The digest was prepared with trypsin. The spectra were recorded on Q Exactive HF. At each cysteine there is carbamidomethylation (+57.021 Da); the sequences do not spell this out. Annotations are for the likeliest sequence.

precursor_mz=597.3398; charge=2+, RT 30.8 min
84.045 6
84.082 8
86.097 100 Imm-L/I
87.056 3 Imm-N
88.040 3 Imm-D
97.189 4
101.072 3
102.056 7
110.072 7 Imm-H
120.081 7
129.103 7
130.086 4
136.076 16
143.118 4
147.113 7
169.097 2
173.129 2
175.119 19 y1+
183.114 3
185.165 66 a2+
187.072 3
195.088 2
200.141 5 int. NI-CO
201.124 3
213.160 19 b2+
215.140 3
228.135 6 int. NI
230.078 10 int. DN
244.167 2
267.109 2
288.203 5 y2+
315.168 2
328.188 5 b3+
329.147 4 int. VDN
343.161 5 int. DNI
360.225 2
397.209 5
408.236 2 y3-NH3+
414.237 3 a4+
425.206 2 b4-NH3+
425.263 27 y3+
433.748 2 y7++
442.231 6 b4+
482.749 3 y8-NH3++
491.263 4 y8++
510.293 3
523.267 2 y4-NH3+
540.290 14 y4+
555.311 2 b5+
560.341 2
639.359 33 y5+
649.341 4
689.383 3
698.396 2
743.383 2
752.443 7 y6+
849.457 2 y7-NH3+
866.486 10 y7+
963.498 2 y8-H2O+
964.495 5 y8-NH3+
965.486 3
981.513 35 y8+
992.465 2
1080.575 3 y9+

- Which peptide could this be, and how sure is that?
  1. LVDNIVDHLR (prob. 0.99)

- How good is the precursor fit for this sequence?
  The error is +7.2 ppm relative to the theoretical m/z of 597.3355.

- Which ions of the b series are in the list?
  b2, b3, b4 and b5.